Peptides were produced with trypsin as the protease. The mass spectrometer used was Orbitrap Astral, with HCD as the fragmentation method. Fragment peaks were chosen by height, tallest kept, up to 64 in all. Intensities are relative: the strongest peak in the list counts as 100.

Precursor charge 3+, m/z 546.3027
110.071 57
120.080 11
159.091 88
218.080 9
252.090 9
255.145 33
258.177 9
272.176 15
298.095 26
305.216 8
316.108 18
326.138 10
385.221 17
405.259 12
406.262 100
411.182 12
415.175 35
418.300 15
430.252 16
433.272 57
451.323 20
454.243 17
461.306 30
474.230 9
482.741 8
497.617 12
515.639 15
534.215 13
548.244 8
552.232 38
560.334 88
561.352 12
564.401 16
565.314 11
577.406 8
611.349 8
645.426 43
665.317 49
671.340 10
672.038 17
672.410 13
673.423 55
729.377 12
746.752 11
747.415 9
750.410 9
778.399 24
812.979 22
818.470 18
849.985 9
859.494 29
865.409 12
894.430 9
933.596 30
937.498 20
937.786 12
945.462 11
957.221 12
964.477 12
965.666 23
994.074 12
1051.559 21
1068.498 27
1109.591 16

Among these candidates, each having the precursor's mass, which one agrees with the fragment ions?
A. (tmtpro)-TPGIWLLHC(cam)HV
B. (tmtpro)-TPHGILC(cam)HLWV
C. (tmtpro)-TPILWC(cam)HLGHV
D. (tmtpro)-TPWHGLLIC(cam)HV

Choose A, (tmtpro)-TPGIWLLHC(cam)HV. b and y ions matched in the spectrum: 11 for A, 1 for B, 2 for C and 3 for D.

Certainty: high
Peak labels: 110.071: immonium H, 159.091: immonium W, 255.145: y_2, 298.095: internal HC(cam), 406.262: b_1, 411.182: internal LHC(cam), 415.175: y_3, 454.243: internal PGIW, 482.741: y_7²⁺, 552.232: y_4, 560.334: b_3, 645.426: a_4, 665.317: y_5, 673.423: b_4, 778.399: y_6, 859.494: b_5, 964.477: y_7